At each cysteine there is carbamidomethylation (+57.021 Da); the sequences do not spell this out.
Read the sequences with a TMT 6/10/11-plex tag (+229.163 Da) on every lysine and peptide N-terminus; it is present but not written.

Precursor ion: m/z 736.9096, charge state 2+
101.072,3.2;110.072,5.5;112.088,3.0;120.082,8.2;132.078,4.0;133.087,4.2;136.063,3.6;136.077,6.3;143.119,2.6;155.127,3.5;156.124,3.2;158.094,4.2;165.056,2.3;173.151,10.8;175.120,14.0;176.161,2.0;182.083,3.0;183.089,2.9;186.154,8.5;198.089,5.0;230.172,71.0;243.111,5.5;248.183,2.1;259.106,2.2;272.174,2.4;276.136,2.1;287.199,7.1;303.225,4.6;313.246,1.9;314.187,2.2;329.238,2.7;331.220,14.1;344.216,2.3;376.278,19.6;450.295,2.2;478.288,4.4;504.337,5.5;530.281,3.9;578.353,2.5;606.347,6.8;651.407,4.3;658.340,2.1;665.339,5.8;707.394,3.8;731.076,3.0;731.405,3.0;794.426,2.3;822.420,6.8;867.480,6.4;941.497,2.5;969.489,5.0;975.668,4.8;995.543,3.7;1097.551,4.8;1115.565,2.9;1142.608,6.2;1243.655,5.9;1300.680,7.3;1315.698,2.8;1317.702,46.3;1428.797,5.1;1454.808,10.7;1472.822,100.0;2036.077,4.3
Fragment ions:
* 376.278 = y1
* 504.337 = y2
* 651.407 = y3
* 867.480 = y5
* 995.543 = y6
* 1142.608 = y7
* 331.220 = b1
* 478.288 = b2
* 606.347 = b3
* 822.420 = b5
* 969.489 = b6
* 1097.551 = b7
* 303.225 = a1
* 450.295 = a2
* 578.353 = a3
* 794.426 = a5
* 941.497 = a6
* 1472.822 = precursor
* 101.072 = imm. Q
* 120.082 = imm. F
* 230.172 = tag ion
What it could be:
1) TFQESFQK 99%
PTMs: only the fixed ones; Mass error: -2.1 ppm; Bonds covered: 6 of 7; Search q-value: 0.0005; Organism: Cupriavidus necator; Precursor neutral mass: 1471.805 Da; Residues the ladder does not order: E4-S5

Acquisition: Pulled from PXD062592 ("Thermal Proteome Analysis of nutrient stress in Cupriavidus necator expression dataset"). The material is from Cupriavidus necator H16. Experimental condition: strain: H16; material: cells. The protein sample was treated with trypsin for digestion. Measured on Q Exactive. Charge deconvolution was applied to those fragments whose charge was readable.